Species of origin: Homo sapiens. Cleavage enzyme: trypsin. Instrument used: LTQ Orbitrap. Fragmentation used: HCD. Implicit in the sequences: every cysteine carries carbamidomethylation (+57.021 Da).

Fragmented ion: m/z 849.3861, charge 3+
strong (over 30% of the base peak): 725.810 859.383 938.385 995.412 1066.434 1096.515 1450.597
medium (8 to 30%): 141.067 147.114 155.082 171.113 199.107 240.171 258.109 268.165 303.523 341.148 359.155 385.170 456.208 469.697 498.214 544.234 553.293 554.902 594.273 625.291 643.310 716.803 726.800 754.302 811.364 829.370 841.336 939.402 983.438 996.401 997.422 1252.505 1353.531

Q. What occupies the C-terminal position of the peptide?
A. Lysine, K.

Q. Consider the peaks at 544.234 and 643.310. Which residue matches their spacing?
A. Gap 99.076: valine (V), residue mass 99.068.

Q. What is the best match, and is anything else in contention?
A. GTEAGQVGEPGIPTGEAGPSCSSASDK
Confidence: very high

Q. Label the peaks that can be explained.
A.
y15++ 725.810
y10 995.412
y9 938.385
b12 1096.515
y15 1450.597
y11 1066.434
y18++ 859.383
int(PTGE) 385.170
b9-H2O 811.364
int(PG) 155.082
int(PT) 199.107
y15-H2O++ 716.803
b9 829.370
y8 841.336
y9++ 469.697
b7 643.310
y13 1252.505
y7 754.302
b11 983.438
b4-H2O 341.148
y6 594.273
b7-H2O 625.291
int(PGI) 268.165
int(PTGEA) 456.208
y1 147.114
int(GI) 171.113
y10++ 498.214
b6 544.234
int(EAG) 258.109
b4 359.155
b2-H2O 141.067

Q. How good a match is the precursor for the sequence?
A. The calculated value is m/z 849.3819, and the resulting error is +5.0 ppm.

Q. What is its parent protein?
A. Protein phosphatase 1G (PPM1G, O15355), residues 221 to 247.

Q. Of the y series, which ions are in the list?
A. y1, y6, y7, y8, y9, y10, y11, y13, y15 and y18.

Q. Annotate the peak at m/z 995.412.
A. The peak at m/z 995.412 is y10: the last 10 residues (GPSCSSASDK), charge 1+.